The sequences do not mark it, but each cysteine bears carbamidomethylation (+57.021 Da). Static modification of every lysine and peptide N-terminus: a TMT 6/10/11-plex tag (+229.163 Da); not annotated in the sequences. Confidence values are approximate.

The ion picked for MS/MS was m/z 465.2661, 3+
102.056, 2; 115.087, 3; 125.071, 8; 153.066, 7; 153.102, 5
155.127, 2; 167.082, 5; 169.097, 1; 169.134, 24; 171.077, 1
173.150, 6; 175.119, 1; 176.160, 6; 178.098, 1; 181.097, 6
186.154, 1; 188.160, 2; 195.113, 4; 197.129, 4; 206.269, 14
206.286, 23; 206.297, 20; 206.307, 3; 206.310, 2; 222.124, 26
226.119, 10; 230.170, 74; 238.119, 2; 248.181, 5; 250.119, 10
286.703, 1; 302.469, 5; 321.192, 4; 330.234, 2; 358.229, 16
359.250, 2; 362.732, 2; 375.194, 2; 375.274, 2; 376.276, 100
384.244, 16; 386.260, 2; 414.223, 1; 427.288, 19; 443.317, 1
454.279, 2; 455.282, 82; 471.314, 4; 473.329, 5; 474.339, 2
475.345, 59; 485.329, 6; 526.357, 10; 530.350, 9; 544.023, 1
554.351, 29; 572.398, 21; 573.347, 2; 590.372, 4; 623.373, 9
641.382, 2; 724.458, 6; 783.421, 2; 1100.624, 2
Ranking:
1. PGAVST(ph)PVK (95%)
Modified residues: phosphorylation on T6
Chemical formula: C54[13C]8H107N12[15N]2O19P
Intensity explained: 63%
Bond coverage: 7 of 8
Protein: Tight junction protein 1 (TJP1, Q07157)
Location: 349-357
Species: Homo sapiens
Neutral mass: 1392.776 Da
Order not shown by the fragments: P1-G2
Assignments: PV-CO internal (169.134), PV internal (197.129), whole tag (230.170), y3^2 (286.703), y1-NH3 (359.250), y1 (376.276), b2 (384.244), a3 (427.288), b3 (455.282), y2 (475.345), a4 (526.357), b4 (554.351), y3 (572.398), b5-H2O (623.373), b5 (641.382)

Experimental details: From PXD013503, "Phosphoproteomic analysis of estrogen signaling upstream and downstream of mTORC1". The sample analysed here came from Homo sapiens. Recorded for this sample: strain: MCF-7; material: cells; mixed conditions: estrogen; estrogen plus rapamycin. Which instrument? Q Exactive.